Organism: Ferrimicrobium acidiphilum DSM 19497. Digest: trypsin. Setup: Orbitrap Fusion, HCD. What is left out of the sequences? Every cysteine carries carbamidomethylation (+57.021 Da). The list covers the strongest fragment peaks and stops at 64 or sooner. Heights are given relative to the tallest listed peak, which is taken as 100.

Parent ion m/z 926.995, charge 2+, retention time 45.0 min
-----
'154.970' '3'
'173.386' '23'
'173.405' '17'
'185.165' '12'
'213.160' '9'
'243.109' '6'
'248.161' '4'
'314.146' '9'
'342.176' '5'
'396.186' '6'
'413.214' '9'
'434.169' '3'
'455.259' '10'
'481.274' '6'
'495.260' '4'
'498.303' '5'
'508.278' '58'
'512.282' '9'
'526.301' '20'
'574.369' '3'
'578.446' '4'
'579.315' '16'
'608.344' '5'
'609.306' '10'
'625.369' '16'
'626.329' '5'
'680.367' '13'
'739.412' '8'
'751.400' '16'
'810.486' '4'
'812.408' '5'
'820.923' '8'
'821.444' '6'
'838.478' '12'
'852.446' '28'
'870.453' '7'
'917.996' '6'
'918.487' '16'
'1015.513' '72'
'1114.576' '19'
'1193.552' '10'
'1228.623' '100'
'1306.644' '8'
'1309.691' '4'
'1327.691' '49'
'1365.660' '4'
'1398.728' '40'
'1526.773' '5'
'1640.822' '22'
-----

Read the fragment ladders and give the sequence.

For the precursor at m/z 926.995 in charge state 2+, the neutral mass is 1851.975 Da.

Take water plus a proton (19.018) as the start and read the y series from the C-terminus:
y2 248.161: +229.143 = a mass that would fit K + T
y4 508.278: +260.117 = a mass that would fit L/I + M(+15.99), or P + Y
y5 579.315: +71.037 = A
y6 680.367: +101.052 = T
y7 751.400: +71.033 = A
y8 852.446: +101.046 = T
y9 1015.513: +163.067 = Y
y10 1114.576: +99.063 = V
y11 1228.623: +114.047 = N
y12 1327.691: +99.068 = V
y13 1398.728: +71.037 = A
y14 1526.773: +128.045 = Q
y? 1640.822: +114.049 = possibly N, or G + G
Delta mass, final y ion to intact peptide (MH+): 212.16 = a mass that would fit L/I + V

Starting from a proton (1.007), the b series reads from the N-terminus:
b2 213.160: +212.153 = a mass that would fit L/I + V
b? 455.259: +242.099 = a mass that would fit N + Q
b? 526.301: +71.042 = A
b? 625.369: +99.068 = V
b? 739.412: +114.043 = N
b? 838.478: +99.066 = V

These singly charged ions give only part of the sequence: (212.153 Da)(114.049 Da)QAVNVYTATA(260.117 Da)(229.143 Da).

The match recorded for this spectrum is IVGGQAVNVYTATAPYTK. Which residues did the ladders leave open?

212.153 Da is IV, whose residues add up to 212.152.
114.049 Da is GG, whose residues add up to 114.043.
260.117 Da is PY, whose residues add up to 260.116.
229.143 Da is TK, whose residues add up to 229.143.
Calculated mass 1851.973 Da; observed 1851.975 Da.

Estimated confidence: 99%
Annotation: y_2 at 248.161, y_4 at 508.278, y_5 at 579.315, y_6 at 680.367, y_7 at 751.400, y_8 at 852.446, y_9 at 1015.513, y_10 at 1114.576, y_11 at 1228.623, y_12 at 1327.691, y_13 at 1398.728, y_14 at 1526.773, y_16 at 1640.822, y_16 2+ at 820.923, y_17 2+ at 870.453, b_2 at 213.160, b_5 at 455.259, b_6 at 526.301, b_7 at 625.369, b_8 at 739.412, b_9 at 838.478, y_12-H2O at 1309.691, y_16-NH3 2+ at 812.408, b_7-NH3 at 608.344, b_9-NH3 at 821.444, a_2 at 185.165, a_6 at 498.303, a_9 at 810.486, precursor-H2O 2+ at 917.996, precursor-NH3 2+ at 918.487, internal GGQ at 243.109, internal GGQA at 314.146, internal VGGQ at 342.176, internal QAVN at 413.214